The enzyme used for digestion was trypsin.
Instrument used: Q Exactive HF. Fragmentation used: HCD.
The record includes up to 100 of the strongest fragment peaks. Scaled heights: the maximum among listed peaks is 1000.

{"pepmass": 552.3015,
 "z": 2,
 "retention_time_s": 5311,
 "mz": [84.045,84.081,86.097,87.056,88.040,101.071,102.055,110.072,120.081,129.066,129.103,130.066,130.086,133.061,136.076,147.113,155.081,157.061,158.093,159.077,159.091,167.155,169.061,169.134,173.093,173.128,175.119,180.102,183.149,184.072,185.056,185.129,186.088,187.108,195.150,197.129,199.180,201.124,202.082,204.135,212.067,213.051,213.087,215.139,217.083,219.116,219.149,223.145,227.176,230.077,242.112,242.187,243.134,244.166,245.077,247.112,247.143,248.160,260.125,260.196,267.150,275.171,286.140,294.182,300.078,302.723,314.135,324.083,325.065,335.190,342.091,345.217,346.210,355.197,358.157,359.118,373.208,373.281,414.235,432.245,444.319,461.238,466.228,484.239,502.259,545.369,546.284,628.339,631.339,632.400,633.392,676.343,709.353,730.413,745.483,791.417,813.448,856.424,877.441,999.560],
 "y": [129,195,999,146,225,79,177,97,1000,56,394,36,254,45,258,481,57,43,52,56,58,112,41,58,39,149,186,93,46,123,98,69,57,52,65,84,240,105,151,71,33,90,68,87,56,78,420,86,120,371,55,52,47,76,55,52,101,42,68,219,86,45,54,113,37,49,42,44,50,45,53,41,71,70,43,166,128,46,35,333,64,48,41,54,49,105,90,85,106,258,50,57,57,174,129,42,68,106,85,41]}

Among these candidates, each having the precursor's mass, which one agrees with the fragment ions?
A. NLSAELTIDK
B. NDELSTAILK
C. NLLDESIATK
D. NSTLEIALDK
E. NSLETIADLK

Answer: B
Matching b and y ions: 2 for A, 9 for B, 2 for C, 2 for D and 3 for E.

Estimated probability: 99%
Explained peaks: 147.113 [y1] | 260.196 [y2] | 373.281 [y3] | 444.319 [y4] | 545.369 [y5] | 632.400 [y6] | 745.483 [y7] | 230.077 [b2] | 359.118 [b3] | 129.103 [y1-H2O] | 130.086 [y1-NH3] | 242.187 [y2-H2O] | 212.067 [b2-H2O] | 213.051 [b2-NH3] | 342.091 [b3-NH3] | 87.056 [a1] | 202.082 [a2] | 242.112 [int STA-H2O] | 260.125 [int STA] | 373.208 [int LSTA] | 84.045 [imm E-H2O] | 84.081 [imm K-NH3] | 86.097 [imm L/I] | 88.040 [imm D] | 102.055 [imm E]